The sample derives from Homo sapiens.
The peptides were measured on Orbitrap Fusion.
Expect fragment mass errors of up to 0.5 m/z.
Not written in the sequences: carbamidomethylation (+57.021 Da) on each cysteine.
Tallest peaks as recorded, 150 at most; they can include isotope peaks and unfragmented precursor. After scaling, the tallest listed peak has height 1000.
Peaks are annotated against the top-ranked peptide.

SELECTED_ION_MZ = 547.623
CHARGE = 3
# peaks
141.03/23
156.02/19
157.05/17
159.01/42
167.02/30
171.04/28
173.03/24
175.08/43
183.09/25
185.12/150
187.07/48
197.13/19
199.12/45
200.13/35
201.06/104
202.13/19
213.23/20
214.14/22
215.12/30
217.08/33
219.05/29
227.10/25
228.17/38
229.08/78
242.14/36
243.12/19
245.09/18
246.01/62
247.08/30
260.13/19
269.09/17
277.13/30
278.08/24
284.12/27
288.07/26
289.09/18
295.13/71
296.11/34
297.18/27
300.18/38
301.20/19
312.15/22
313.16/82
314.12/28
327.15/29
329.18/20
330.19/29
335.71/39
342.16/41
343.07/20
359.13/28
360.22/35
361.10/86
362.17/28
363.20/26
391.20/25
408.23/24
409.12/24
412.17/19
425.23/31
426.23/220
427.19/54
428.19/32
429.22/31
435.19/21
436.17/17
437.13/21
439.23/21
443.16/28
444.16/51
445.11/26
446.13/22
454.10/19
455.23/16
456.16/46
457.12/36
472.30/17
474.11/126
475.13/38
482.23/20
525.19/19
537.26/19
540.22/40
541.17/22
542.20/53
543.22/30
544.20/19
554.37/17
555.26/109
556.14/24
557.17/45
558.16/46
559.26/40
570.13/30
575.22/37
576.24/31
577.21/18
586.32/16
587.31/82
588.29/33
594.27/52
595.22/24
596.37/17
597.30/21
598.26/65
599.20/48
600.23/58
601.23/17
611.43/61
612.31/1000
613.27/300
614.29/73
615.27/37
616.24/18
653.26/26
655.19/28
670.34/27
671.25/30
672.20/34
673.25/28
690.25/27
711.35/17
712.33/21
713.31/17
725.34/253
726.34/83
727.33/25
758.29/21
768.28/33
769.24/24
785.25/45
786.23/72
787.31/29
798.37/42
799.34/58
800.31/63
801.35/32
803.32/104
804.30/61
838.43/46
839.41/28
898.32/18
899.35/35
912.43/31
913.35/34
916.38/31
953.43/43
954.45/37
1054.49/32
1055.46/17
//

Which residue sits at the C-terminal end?
Arginine [R].

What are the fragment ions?
- 185.12: y1
- 313.16: y2
- 426.23: y3
- 555.26: y4
- 612.31: y5
- 725.34: y6
- 838.43: y7
- 953.43: y8
- 1054.49: y9
- 229.08: b2
- 360.22: b3
- 474.11: b4
- 587.31: b5
- 803.32: b7
- 916.38: b8
- 201.06: a2
- 427.19: y3 M+1
- 475.13: b4 M+1
- 556.14: y4 M+1
- 588.29: b5 M+1
- 613.27: y5 M+1
- 726.34: y6 M+1
- 804.30: b7 M+1
- 839.41: y7 M+1
- 1055.46: y9 M+1

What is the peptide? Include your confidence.
IDMNLTDLLGELQR[+10.0083]
P(correct): 99%

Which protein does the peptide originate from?
Protein transport protein Sec23A (SEC23A, Q15436), residues 236 to 249; the same sequence is also encoded elsewhere (other genes: 1).

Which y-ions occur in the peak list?
y1, y2, y3, y4, y5, y6, y7, y8 and y9.

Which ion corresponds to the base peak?
Identity of m/z 612.31: y5 - the last 5 residues (GELQR), charge 1+.

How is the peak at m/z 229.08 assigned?
You are looking at b2 at m/z 229.08, which corresponds to the first 2 residues (ID), charge 1+.